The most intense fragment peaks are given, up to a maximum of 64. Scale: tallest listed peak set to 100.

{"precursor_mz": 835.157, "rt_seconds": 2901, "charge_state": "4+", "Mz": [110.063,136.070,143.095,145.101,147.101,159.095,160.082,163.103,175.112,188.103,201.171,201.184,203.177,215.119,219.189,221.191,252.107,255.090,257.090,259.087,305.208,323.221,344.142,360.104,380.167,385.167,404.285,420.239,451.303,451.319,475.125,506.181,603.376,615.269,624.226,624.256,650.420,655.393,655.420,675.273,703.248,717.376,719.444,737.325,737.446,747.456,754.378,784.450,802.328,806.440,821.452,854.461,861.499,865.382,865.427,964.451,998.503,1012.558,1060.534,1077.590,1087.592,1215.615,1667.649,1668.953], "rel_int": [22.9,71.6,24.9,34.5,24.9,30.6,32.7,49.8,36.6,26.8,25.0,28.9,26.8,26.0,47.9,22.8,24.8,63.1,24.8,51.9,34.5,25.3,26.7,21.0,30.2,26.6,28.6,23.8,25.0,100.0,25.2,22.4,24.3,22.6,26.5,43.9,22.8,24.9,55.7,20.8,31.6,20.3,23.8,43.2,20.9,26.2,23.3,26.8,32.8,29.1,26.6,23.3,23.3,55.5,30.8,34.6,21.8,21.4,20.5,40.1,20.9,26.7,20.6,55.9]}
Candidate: NHQDELQVIDDEDDLVMLEGNMEGFK(+304.21)
How sure: fairly high
Modifications: an iTRAQ 8-plex tag on K26
Calculated monoisotopic mass: 3336.5433 Da
Explained intensity: 22%
Measured neutral mass: 3336.599 Da
Fragment matches: 451.319 (y1+); 655.420 (y3+); 784.450 (y4+); 1215.615 (y8+); 252.107 (b2+); 380.167 (b3+); 624.226 (b5+); 737.325 (b6+); 865.382 (b7+); 964.451 (b8+); 360.104 (DDE internal)

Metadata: Sample: Arachis hypogaea. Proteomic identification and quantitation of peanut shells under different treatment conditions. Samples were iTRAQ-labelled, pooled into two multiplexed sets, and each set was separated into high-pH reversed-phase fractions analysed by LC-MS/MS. Sample details: run type: fraction series; material: shell; extract: high-pH reversed-phase peptide fraction; itraq channels: mixed treatment conditions. The sample was digested using trypsin. For these measurements the instrument was TripleTOF 5600.